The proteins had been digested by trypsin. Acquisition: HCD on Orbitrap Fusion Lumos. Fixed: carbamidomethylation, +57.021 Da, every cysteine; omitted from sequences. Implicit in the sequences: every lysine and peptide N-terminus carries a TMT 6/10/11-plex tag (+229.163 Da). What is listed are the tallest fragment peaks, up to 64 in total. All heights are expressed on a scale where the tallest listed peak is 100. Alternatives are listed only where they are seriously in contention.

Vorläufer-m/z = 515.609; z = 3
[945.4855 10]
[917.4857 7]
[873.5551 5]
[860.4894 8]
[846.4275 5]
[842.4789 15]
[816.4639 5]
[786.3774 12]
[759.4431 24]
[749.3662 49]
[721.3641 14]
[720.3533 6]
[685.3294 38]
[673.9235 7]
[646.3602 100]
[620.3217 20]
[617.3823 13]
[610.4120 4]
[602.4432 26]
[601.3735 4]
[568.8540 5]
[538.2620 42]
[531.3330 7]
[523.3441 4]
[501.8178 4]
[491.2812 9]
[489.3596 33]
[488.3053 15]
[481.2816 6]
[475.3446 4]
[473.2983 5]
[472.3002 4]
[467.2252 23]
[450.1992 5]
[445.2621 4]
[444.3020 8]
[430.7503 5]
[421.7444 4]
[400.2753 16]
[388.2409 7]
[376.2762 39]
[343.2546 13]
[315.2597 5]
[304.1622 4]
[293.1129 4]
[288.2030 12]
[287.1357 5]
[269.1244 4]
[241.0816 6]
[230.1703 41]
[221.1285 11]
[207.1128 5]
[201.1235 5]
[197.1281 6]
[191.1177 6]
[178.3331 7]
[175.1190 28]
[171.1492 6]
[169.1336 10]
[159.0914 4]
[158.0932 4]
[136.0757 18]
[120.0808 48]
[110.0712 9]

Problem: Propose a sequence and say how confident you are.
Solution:
#1 LTSDLTFAYER	high

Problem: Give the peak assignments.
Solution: 646.3602 is b4 | 120.0808 is imm F | 538.2620 is y4 | 230.1703 is whole tag | 685.3294 is y5 | 175.1190 is y1 | 759.4431 is b5 | 467.2252 is y3 | 136.0757 is imm Y | 842.4789 is b6-H2O | 343.2546 is b1 | 786.3774 is y6 | 860.4894 is b6 | 444.3020 is b2 | 531.3330 is b3 | 315.2597 is a1 | 287.1357 is y2-NH3 | 450.1992 is y3-NH3 | 304.1622 is y2 | 293.1129 is int(YE) | 158.0932 is y1-NH3
Probable co-eluting peptide: GGFEEPVLLK (3+, m/z 516.31): 376.2762 is y1 | 489.3596 is y2 | 491.2812 is b3 | 602.4432 is y3 | 620.3217 is b4 | 749.3662 is b5 | 945.4855 is b7